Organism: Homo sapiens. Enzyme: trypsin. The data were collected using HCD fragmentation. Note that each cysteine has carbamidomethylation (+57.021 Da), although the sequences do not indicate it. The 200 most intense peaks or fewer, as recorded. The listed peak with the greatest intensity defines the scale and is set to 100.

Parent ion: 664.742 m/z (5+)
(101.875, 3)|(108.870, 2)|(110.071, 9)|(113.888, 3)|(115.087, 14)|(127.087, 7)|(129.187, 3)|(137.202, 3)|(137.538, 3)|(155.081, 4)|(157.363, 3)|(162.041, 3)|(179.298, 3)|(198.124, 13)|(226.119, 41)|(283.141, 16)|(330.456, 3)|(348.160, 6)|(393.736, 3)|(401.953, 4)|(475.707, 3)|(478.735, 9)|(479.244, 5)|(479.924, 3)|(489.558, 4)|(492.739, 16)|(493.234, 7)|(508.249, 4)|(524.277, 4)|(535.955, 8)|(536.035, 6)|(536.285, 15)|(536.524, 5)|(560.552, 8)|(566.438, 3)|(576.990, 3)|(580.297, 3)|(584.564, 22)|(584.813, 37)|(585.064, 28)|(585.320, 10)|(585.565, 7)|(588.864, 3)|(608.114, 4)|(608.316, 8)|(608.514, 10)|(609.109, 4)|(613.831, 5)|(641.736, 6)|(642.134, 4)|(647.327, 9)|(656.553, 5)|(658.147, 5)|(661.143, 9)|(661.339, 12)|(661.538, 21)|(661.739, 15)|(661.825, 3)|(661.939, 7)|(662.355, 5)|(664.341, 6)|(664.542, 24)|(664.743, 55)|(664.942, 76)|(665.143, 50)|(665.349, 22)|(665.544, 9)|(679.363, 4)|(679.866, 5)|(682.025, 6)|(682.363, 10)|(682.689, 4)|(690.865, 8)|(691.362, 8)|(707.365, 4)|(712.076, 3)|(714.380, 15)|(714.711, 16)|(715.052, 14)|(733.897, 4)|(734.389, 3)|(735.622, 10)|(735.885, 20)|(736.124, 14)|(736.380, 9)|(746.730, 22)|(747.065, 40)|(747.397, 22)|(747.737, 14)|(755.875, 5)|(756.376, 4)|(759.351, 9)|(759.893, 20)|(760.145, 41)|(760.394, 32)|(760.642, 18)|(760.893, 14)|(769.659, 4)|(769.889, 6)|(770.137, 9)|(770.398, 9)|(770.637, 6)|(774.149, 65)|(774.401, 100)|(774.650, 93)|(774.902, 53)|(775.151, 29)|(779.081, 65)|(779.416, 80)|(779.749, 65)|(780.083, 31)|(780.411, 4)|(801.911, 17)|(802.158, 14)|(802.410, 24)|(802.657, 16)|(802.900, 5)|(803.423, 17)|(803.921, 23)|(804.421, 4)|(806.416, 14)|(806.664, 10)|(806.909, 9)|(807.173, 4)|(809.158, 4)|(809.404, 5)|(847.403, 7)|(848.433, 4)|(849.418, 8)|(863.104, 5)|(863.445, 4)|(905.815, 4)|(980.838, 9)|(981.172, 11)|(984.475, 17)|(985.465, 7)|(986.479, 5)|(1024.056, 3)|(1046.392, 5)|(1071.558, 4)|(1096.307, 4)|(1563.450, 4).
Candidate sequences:
- PQGPPQQGGHPPPPQGRPQ[Deamidated]GPPQQGGHPRPPR (0.80)
- PQGPPQQGGHPPPPQGRPQGPPQQGGHPRPPR as its M+1 isotope (0.05)
From protein: Salivary acidic proline-rich phosphoprotein 1/2 (PRH1, P02810) | Position in protein: 91-122 | Species: Homo sapiens
Annotation, assuming the first:
613.831 y11^2+
662.355 y12^2+ +P
690.865 y13^2+ +G
803.921 y15^2+ +PQ[Deamidated]
536.285 y15^3+
682.363 y19^3+
1071.558 y20^2+ +P
747.065 y21^3+ +P
863.104 y25^3+
905.815 y26^3+ +Q
980.838 y28^3+ +PQ
608.316 y29^5+ +P
226.119 b2 +PQ
283.141 b3 +G
847.403 b9
984.475 b10 +H
492.739 b10^2+
647.327 b19^3+
848.433 b17-H2O^2+
198.124 a2
661.143 prec-H2O^5+
661.339 prec-NH3^5+
664.743 prec^5+
110.071 imm. H
608.514 y29^5+ isotope
661.538 prec-NH3^5+ isotope
661.739 prec-NH3^5+ 2nd isotope
661.939 prec-NH3^5+ 3rd isotope
664.942 prec^5+ isotope
665.143 prec^5+ 2nd isotope
665.349 prec^5+ 3rd isotope
691.362 y13^2+ isotope
747.397 y21^3+ isotope
747.737 y21^3+ 2nd isotope
804.421 y15^2+ isotope
863.445 y25^3+ isotope
981.172 y28^3+ isotope